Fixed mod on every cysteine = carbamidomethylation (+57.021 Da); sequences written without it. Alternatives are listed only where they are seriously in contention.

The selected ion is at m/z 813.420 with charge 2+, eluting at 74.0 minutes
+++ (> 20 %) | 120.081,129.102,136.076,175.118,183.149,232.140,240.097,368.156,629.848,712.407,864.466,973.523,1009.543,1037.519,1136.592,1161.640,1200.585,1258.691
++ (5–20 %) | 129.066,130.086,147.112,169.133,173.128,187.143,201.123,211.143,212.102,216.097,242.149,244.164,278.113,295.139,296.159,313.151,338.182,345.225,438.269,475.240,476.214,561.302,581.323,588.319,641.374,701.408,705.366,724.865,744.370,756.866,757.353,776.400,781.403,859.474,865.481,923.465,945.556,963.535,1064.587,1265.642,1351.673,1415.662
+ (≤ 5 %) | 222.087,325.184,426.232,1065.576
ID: (pyro)-QQQPPTVYLLHYR - firm
Elemental formula: C76H112N20O20 | Explained intensity: 41% | Organism: Homo sapiens | Observed mass: 1624.825 Da | Order not shown by the fragments: Q1-Q2
Annotated peaks: 175.118: y1, 338.182: y2, 475.240: y3, 588.319: y4, 701.408: y5, 864.466: y6, 963.535: y7, 1064.587: y8, 1161.640: y9, 581.323: y9++, 1258.691: y10, 629.848: y10++, 240.097: b2, 368.156: b3, 222.087: b2-H2O, 744.370: b7-H2O, 212.102: a2, 296.159: internal-PPT, 136.076: imm(Y)
Probably mixed in: LPSQYNFAM(ox)NVLGR (2+, m/z 813.41): 211.143: b2, 232.140: y2, 345.225: y3, 426.232: b4, 705.366: y6, 1037.519: y9, 1200.585: y10, 1415.662: y12

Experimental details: Source species: Homo sapiens. Recorded for this sample: run type: fraction series; strain: HEK293; material: cells; dose: 1 mg peptide; fraction: 06. Proteolysis was carried out with trypsin. Peptides were fragmented with HCD.